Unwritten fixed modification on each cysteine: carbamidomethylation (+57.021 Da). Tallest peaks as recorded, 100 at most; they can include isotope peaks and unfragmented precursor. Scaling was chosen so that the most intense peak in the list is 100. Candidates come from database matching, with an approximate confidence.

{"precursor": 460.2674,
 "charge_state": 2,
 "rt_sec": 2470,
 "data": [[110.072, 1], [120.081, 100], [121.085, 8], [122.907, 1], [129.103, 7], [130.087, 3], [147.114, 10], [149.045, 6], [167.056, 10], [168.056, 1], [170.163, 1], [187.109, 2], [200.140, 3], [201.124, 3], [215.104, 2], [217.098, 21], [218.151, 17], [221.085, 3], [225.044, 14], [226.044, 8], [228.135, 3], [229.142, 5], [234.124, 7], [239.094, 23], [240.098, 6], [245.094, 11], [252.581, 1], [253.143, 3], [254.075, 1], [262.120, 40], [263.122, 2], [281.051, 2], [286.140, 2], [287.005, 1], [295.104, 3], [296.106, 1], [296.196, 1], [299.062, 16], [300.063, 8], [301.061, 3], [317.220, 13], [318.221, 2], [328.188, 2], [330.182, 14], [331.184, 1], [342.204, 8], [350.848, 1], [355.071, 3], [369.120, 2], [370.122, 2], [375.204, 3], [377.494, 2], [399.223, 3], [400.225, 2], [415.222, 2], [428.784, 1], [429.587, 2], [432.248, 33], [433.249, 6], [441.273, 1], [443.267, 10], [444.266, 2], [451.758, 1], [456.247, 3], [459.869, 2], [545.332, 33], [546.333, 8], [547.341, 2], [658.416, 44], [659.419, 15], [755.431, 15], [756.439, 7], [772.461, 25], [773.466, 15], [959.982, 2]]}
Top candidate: FNLLDVAK - 99%
Mods: none
Molecular formula: C43H70N10O12
Calculated mass: 918.5175 Da
Explained intensity: 71%
Cleavages seen: 7 of 7
Source protein: Growth/differentiation factor 3 (GDF3, Q9NR23)
Organism: Homo sapiens
Order taken from the database: none
Fragment assignments:
- 120.081: Imm-F
- 658.416: y6
- 262.120: b2
- 432.248: y4
- 545.332: y5
- 772.461: y7
- 218.151: y2
- 659.419: y6 M+1
- 773.466: y7 M+1
- 755.431: y7-NH3
- 317.220: y3
- 245.094: b2-NH3
- 147.114: y1
- 342.204: internal LLD
- 121.085: Imm-F M+1
- 546.333: y5 M+1
- 234.124: a2
- 756.439: y7-NH3 M+1
- 129.103: y1-H2O
- 433.249: y4 M+1
- 130.087: y1-NH3
- 399.223: internal LDVA
- 456.247: internal NLLD
- 375.204: b3
- 201.124: y2-NH3
- 228.135: internal NL
- 200.140: y2-H2O
- 318.221: y3 M+1
- 328.188: internal LDV
- 187.109: internal DV-CO
- 263.122: b2 M+1
- 415.222: y4-NH3
- 286.140: internal DVA
- 400.225: internal LDVA M+1
- 215.104: internal DV
- 547.341: y5 M+2
- 451.758: precursor-NH3^2
- 441.273: internal LLDV

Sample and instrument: Sample source (organism): Homo sapiens. Method used for fragmentation: HCD.